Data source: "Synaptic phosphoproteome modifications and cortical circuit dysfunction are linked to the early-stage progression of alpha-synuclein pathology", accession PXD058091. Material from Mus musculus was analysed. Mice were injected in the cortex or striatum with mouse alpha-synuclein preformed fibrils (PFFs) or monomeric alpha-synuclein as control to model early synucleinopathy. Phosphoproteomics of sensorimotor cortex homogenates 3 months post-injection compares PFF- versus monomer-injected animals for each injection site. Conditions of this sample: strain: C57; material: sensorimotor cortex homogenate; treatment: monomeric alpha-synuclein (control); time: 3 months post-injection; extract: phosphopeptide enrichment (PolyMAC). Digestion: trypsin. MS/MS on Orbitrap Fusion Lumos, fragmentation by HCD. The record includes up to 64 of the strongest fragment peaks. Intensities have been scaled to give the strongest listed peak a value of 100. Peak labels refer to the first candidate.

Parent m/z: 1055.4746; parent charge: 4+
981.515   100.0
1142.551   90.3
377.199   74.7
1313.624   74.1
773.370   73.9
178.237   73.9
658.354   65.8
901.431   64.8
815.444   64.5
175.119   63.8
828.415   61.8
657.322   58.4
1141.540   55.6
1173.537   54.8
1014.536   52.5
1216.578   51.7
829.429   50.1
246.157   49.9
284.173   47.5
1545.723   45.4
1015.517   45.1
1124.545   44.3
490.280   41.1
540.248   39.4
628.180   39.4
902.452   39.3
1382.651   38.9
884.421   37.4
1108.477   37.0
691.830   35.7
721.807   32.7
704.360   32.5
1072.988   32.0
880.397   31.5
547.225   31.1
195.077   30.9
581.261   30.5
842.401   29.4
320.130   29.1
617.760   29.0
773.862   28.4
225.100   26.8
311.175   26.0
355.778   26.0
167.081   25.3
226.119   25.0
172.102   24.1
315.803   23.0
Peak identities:
| m/z | ion |
|---|---|
| 284.173 | y2+ |
| 547.225 | b5-H3PO4+ |
| 628.180 | b5-NH3+ |
| 657.322 | y12++ |
| 658.354 | y6+ |
| 691.830 | y13-H3PO4++ |
| 773.370 | y7+ |
| 880.397 | y16-H3PO4++ |
| 884.421 | y8-NH3+ |
| 901.431 | y8+ |
| 1014.536 | y9+ |
| 1216.578 | y11+ |
| 1313.624 | y12+ |
| 1382.651 | y13-H3PO4+ |
| 1545.723 | y14-H3PO4+ |
Leading candidate: QS(ph)PDHPTLGASVLHITENGPTEVDYS(ph)PSDIQDSSLSHK (65%) / QSPDHPTLGAS(ph)VLHITENGPTEVDYS(ph)PSDIQDSSLSHK (10%) / QSPDHPTLGASVLHIT(ph)ENGPTEVDYS(ph)PSDIQDSSLSHK (5%) / something else (20%)
Neutral mass: 4217.869 Da